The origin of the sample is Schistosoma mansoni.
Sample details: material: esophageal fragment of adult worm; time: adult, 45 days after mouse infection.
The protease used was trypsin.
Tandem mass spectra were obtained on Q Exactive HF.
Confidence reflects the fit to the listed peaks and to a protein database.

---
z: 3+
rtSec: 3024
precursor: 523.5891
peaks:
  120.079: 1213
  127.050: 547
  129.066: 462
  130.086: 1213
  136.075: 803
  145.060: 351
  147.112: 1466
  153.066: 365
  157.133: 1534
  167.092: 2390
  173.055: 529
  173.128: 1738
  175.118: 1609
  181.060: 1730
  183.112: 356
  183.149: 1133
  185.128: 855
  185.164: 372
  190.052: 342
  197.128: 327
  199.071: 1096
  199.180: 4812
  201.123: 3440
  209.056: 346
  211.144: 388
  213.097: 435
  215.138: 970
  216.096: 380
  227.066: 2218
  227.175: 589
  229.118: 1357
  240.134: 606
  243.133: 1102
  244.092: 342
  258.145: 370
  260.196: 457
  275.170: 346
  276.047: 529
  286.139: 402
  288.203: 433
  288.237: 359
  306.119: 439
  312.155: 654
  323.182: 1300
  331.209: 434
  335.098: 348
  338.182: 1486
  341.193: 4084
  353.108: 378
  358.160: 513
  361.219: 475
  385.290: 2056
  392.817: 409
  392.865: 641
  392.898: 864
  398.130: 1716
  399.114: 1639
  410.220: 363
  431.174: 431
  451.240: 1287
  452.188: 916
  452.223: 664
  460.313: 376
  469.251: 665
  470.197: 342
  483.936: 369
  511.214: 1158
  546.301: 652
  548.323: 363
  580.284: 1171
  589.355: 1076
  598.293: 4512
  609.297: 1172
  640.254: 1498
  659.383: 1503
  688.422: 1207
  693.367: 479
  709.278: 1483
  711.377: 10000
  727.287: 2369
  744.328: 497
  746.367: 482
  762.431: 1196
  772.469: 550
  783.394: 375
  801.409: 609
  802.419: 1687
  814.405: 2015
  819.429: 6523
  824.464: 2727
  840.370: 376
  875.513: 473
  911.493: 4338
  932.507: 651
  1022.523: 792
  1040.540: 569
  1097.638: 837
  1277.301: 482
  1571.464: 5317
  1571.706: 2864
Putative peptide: QDGDLESLLEQH(cam)K
Confidence: fairly confident
Lower-ranked matches: none close
PTMs: carbamidomethylation on H12; Elemental formula: C65H105N19O26; Backbone bonds with an ion: 9 of 12; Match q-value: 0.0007; From protein: Thioredoxin (Q8T9N5); Organism: Schistosoma mansoni; Neutral mass: 1567.745 Da; Order not fixed by the main ion series: Q1-D2, G3-L5
Peak identities: y1-NH3 (130.09) | y1 (147.11) | a2 (216.10) | b2-NH3 (227.07) | b2 (244.09) | internal GDL (286.14) | y2-H2O (323.18) | y2 (341.19) | internal DLE (358.16) | b4-H2O (398.13) | b4-NH3 (399.11) | y3-H2O (451.24) | internal EQH(cam) (452.19) | y3-NH3 (452.22) | y3 (469.25) | b5-H2O (511.21) | y4-H2O (580.28) | y4 (598.29) | b6-H2O (640.25) | y5-H2O (693.37) | y5 (711.38) | b7-H2O (727.29) | y6 (824.46) | b8-H2O (840.37) | y7 (911.49) | y8-H2O (1022.52) | y8 (1040.54)